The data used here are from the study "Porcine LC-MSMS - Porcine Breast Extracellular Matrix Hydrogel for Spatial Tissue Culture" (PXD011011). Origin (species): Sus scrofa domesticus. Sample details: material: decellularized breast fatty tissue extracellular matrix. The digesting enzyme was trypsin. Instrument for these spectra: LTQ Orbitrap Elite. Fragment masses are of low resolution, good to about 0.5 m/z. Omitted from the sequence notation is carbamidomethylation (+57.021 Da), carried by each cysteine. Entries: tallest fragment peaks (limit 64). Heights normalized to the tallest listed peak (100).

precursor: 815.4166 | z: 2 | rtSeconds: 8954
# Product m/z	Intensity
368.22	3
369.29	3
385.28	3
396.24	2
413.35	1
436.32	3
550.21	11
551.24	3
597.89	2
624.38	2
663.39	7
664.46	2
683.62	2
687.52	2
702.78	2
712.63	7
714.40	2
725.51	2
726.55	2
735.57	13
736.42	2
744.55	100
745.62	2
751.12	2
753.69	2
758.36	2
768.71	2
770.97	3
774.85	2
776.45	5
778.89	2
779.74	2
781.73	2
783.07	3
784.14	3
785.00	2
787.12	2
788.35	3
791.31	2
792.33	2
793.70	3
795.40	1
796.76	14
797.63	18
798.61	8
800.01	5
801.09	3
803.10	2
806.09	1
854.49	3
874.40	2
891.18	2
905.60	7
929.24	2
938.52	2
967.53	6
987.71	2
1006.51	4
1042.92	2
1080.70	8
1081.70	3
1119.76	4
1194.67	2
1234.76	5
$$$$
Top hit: AAPGVDLTELLNNM(ox)R, probability 0.99
Calculated mass: 1628.8192 Da; Precursor mass error: -0.3 ppm; Bond coverage: 9 of 14; Neutral mass: 1628.819 Da; Cleavage: one end was not made by the enzyme; Stretches of unproven order: P3-V5, N13-R15
Assignments:
368.22: a5
436.32: y3
550.21: y4
551.24: y4 iso1
663.39: y5
664.46: y5 iso1
725.51: b8
735.57: y13-H2O++
744.55: y13++
776.45: y6
854.49: b9
905.60: y7
967.53: b10
1006.51: y8
1080.70: b11
1081.70: b11 iso1
1119.76: y9
1194.67: b12
1234.76: y10